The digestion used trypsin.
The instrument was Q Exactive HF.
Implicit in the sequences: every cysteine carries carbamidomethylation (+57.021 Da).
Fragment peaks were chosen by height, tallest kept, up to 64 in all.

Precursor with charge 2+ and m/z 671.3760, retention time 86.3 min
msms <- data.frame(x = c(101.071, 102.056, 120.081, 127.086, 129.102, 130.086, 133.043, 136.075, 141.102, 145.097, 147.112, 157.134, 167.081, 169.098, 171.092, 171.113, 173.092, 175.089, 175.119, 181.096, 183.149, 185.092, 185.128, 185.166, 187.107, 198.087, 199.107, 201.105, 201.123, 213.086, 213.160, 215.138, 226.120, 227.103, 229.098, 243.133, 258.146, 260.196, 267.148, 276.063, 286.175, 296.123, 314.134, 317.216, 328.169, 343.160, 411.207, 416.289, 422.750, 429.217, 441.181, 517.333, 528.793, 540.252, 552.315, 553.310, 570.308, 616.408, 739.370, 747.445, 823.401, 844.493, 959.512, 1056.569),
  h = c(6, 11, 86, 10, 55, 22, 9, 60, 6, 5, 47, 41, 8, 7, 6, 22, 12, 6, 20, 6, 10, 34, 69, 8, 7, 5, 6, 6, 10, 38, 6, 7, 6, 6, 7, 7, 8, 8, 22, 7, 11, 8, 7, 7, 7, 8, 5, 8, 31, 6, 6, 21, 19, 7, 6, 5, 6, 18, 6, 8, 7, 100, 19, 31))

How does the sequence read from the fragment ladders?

A neutral mass of 1340.737 Da follows from the precursor at m/z 671.3760 with charge 2+.

Start at 19.018 (water plus a proton) and follow the y series from the C-terminus:
y1 147.112: +128.094 = K
y2 260.196: +113.084 = L/I
y3 317.216: +57.020 = G
y4 416.289: +99.073 = V
y5 517.333: +101.044 = T
y6 616.408: +99.075 = V
y7 747.445: +131.037 = M
y8 844.493: +97.048 = P
y9 959.512: +115.019 = D
y10 1056.569: +97.057 = P
Spacing between the final y ion and MH+: 285.18 = an unread stretch

b series, read from the N-terminus, beginning at a proton (1.007):
b2 185.128: +184.121 = a gap, perhaps A + L/I
b3 286.175: +101.047 = T

Together the steps give {184.121}TPDPMVTVGLK, with each open stretch written as its mass. Each L may be isoleucine.

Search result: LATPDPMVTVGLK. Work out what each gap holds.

- LA: calculated 184.121, observed 184.121
Total: 1340.737 Da calculated, 1340.737 Da from the precursor.

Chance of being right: 0.99
Peak identities: 129.102 [y1-H2O]; 130.086 [y1-NH3]; 145.097 [int AT-CO]; 147.112 [y1]; 157.134 [a2]; 171.113 [int GL]; 173.092 [int AT]; 181.096 [int TP-H2O]; 185.092 [int PD-CO]; 185.128 [b2]; 199.107 [int TP]; 201.105 [int PM-CO]; 201.123 [int VT]; 213.086 [int PD]; 229.098 [int PM]; 258.146 [int TVG]; 260.196 [y2]; 286.175 [b3]; 296.123 [int TPD-H2O]; 314.134 [int TPD]; 317.216 [y3]; 328.169 [int PMV]; 416.289 [y4]; 422.750 [y8²⁺]; 429.217 [int PMVT]; 441.181 [int PDPM]; 517.333 [y5]; 528.793 [y10²⁺]; 540.252 [int PDPMV]; 570.308 [y11-H2O²⁺]; 616.408 [y6]; 747.445 [y7]; 844.493 [y8]; 959.512 [y9]; 1056.569 [y10]